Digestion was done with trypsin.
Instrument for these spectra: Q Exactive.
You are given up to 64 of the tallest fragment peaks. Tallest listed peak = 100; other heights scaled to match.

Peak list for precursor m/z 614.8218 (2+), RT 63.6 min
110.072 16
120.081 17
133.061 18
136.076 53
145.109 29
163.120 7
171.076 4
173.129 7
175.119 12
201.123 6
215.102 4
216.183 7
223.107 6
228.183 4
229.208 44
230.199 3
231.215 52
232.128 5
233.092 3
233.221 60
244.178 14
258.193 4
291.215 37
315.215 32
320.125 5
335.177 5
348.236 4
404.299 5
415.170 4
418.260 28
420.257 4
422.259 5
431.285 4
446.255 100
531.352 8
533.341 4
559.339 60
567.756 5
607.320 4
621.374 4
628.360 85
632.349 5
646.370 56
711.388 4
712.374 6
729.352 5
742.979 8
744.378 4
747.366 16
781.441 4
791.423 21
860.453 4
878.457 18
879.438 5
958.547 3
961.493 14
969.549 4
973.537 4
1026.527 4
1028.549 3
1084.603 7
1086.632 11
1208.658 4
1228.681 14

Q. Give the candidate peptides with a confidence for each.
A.
- (+144.10)-VAMISYSTVN (very strong, 99%)

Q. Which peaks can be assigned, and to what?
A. 133.061 [y1+] | 136.076 [imm(Y)] | 145.109 [whole tag] | 173.129 [int IS-CO] | 201.123 [int IS] | 215.102 [y2-NH3+] | 216.183 [a1+] | 232.128 [y2+] | 244.178 [b1+] | 315.215 [b2+] | 418.260 [a3+] | 446.255 [b3+] | 559.339 [b4+] | 628.360 [b5-H2O+] | 646.370 [b5+] | 791.423 [b6-H2O+] | 878.457 [b7-H2O+]

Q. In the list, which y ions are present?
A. y1 and y2.

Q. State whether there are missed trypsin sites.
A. No, none.

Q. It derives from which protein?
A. Phosphate acetyltransferase (pta, A0A378VZW4), residues 574 to 583.